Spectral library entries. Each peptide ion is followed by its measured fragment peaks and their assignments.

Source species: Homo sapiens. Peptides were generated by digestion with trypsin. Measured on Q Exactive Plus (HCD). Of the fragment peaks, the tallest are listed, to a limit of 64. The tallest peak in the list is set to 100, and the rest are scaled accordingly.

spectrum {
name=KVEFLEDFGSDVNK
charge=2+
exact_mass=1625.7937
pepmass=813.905
peak_mz|Intensity|label
101.071|18.2|
101.108|5.0|a1
102.055|10.0|Imm-E
110.072|7.0|
120.081|12.6|Imm-F
129.066|17.0|
129.102|100.0|y1-H2O
130.086|12.5|y1-NH3
136.076|9.9|
147.077|6.0|
147.113|22.1|y1
159.092|5.8|
175.119|8.6|
183.149|9.1|
185.165|8.4|
197.129|6.2|
201.124|7.8|
211.144|4.5|b2-NH3
212.104|5.8|
213.123|4.6|
213.159|6.6|
214.155|7.7|
216.098|4.7|
222.087|4.4|
226.118|11.2|
228.170|6.5|b2
229.118|5.4|
240.098|30.2|
242.150|12.0|
244.093|8.2|
244.130|7.1|y2-NH3
257.124|5.2|
258.108|9.9|
261.156|21.9|y2
277.118|4.8|
333.192|5.0|
339.204|6.5|b3-H2O
341.220|5.4|
351.131|5.7|
357.213|7.5|b3
360.226|7.4|y3
368.156|34.5|
386.165|5.3|
481.237|4.9|
589.373|5.5|a5
617.365|7.7|b5
619.306|11.1|y6
766.374|18.1|y7
781.414|5.3|
781.738|11.3|
805.390|4.6|precursor-NH3 2+
861.437|7.8|b7
881.399|9.9|y8
920.467|4.9|
968.438|4.7|
992.438|5.8|y9-H2O
1010.441|14.1|y9
1123.528|10.1|y10
1194.616|4.9|
1267.585|9.0|b11
1270.599|8.2|y11
1381.604|4.6|
1399.645|14.4|y12
1498.709|5.4|y13
}
ID confidence: 99%